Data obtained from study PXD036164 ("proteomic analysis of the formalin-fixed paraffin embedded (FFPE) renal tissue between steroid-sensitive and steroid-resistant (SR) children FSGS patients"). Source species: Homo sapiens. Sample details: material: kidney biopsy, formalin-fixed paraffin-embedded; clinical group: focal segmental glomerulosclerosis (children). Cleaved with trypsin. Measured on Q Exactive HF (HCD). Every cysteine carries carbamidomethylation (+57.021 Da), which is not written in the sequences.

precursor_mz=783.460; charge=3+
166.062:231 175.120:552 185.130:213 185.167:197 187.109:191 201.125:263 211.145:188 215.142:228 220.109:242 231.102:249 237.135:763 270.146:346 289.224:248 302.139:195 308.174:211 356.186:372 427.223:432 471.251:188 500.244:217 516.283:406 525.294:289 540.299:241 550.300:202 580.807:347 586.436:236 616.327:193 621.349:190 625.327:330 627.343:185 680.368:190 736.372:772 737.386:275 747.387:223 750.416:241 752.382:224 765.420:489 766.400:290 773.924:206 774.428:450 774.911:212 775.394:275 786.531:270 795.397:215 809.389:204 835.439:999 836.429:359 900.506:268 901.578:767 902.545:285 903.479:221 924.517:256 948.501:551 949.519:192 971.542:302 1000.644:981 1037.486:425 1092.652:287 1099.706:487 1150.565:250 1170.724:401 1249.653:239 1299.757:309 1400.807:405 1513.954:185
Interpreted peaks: 289.224 y2, 586.436 y5, 786.531 y7, 901.578 y8, 1000.644 y9, 1099.706 y10, 1170.724 y11, 237.135 b2, 308.174 b3, 550.300 b5, 736.372 b7, 835.439 b8, 948.501 b9, 525.294 b10++, 1249.653 b12, 625.327 b12++, 516.283 b10-H2O++, 580.807 b11-H2O++, 616.327 b12-H2O++, 185.130 internal-LA, 201.125 internal-SI, 215.142 internal-LT
Match: VHAELADVLTEAVVDSILAIK[Methyl]K
Assignment confidence: 80%
Other candidates: VHAELADVLTEAVVDSILAIKK[Methyl] (confidence 10%)
The fragments leave the site open.
Protein match: T-complex protein 1 subunit zeta (CCT6A, P40227)
Position in protein: 160-181